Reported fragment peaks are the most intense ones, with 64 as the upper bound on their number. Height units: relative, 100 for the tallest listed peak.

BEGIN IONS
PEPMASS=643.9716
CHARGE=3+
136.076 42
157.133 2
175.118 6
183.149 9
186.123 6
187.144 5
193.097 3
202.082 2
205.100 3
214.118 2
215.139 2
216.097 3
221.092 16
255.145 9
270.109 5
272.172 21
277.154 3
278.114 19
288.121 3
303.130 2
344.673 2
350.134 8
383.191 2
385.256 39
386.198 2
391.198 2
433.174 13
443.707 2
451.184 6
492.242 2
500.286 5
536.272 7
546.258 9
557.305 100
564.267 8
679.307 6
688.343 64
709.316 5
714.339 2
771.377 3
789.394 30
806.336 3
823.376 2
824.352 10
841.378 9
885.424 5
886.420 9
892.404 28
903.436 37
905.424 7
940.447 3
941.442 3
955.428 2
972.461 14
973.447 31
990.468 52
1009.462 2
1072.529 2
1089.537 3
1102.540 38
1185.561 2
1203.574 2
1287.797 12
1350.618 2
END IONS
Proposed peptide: YGETIYNVSNTMGDIPR (prob. 99%)
Mass error: -0.4 ppm; Intensity explained: 84%; Precursor neutral mass: 1928.893 Da; Residues the ladder does not order: Y1-G2
Marked peaks: immonium Y = 136.076 | y1 = 175.118 | int. NV-CO = 186.123 | int. TI-CO = 187.144 | a2 = 193.097 | int. SN = 202.082 | int. NV = 214.118 | int. TI = 215.139 | int. NT = 216.097 | b2 = 221.092 | y2-NH3 = 255.145 | int. GET-H2O = 270.109 | y2 = 272.172 | int. IY = 277.154 | int. YN = 278.114 | int. GET = 288.121 | int. SNT = 303.130 | y6++ = 344.673 | b3 = 350.134 | int. GDIP = 383.191 | y3 = 385.256 | y7-H2O++ = 386.198 | int. IYN = 391.198 | b4-H2O = 433.174 | y8-NH3++ = 443.707 | b4 = 451.184 | int. TIYN = 492.242 | y4 = 500.286 | y10-H2O++ = 536.272 | b5-H2O = 546.258 | y5 = 557.305 | b5 = 564.267 | y6 = 688.343 | b6-H2O = 709.316 | y7-H2O = 771.377 | y7 = 789.394 | b7-NH3 = 824.352 | b7 = 841.378 | y8-H2O = 885.424 | y8-NH3 = 886.420 | y8 = 903.436 | b8 = 940.447 | b8 iso1 = 941.442 | y9-H2O = 972.461 | y9-NH3 = 973.447 | y9 = 990.468 | b9-H2O = 1009.462 | y10 = 1089.537 | y11-H2O = 1185.561 | y11 = 1203.574

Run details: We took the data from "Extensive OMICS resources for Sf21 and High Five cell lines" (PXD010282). The study's record names Spodoptera frugiperda and Trichoplusia ni. The sample: strain: High Five; material: cells; extract: tryptic peptides, high pH reversed-phase prefractionated; method: MaxQuant Andromeda peak list, HCD FTMS. The proteins underwent trypsin digestion. The peak lists were processed by MaxQuant, which moves fragments of known charge to their 1+ m/z.